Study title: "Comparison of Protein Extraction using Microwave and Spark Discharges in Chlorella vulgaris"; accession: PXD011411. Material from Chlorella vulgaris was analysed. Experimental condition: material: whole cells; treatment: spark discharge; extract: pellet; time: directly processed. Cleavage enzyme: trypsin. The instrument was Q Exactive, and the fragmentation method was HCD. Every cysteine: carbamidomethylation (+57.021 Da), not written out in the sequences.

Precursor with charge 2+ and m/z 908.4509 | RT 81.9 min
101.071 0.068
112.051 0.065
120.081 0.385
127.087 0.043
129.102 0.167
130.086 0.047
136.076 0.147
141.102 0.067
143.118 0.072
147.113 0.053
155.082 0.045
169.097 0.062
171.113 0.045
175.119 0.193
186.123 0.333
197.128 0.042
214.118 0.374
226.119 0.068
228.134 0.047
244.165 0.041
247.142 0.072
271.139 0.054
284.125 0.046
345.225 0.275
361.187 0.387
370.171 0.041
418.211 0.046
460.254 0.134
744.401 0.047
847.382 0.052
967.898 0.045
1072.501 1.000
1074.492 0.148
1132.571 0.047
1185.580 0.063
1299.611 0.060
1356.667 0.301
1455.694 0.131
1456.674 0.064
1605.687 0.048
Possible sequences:
1) NVFVGNLPQGSNEDGLR [99%]
PTMs: none | Formula: C77H122N24O27 | Theoretical neutral mass: 1814.8911 Da | Precursor mass error: -2.1 ppm | Explained intensity: 77% | Bonds covered: 10 of 16 | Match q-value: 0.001 | Precursor neutral mass: 1814.887 Da
Fragment matches:
1072.50: y10
361.19: b3
120.08: F immonium
214.12: b2
186.12: a2
1356.67: b13
345.23: y3
175.12: y1
460.25: b4
1455.69: y14
143.12: internal GL-CO
247.14: internal VF
101.07: Q immonium
226.12: internal PQ
1185.58: y11
1299.61: y12
271.14: internal VGN
847.38: y8
228.13: internal NL
744.40: b7
171.11: internal GL
370.17: internal PQGS